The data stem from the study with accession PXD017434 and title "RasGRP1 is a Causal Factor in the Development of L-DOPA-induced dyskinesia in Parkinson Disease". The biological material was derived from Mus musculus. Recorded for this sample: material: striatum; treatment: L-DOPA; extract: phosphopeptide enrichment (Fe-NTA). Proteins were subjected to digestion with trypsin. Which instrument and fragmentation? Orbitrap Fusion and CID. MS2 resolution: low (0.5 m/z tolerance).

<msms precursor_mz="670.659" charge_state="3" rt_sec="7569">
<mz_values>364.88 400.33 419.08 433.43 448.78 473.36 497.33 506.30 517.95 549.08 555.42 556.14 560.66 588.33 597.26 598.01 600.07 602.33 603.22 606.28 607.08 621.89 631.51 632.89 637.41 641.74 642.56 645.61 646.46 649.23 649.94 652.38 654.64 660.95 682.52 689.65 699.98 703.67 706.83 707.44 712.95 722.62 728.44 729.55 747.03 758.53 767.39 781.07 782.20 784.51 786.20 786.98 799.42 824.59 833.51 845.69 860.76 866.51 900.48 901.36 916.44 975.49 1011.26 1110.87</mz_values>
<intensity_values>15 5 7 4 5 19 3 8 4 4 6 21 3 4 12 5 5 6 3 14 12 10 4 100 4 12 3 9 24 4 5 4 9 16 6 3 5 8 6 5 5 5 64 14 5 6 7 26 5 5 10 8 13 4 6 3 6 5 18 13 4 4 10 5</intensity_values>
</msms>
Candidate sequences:
1. [+229.1629]-ST[+79.9663]PTAEDVTAPLVDER: 65%
2. [+229.1629]-S[+79.9663]TPTAEDVTAPLVDER: 25%
3. [+229.1629]-STPT[+79.9663]AEDVTAPLVDER: 10%
Too few site-determining ions to place the modification firmly.
Taxon: Mus musculus; Measured neutral mass: 2008.955 Da
Labelled peaks under the best match:
728.44 y6
364.88 y6++
799.42 y7 +A
900.48 y8 +T
767.39 b5
556.14 b8++ +EDV
606.28 b9++ +T
497.33 b3-H3PO4
597.26 b9-H2O++
632.89 b10-H2O++
641.74 b10++ or b11-H3PO4++
729.55 y6 13C
901.36 y8 13C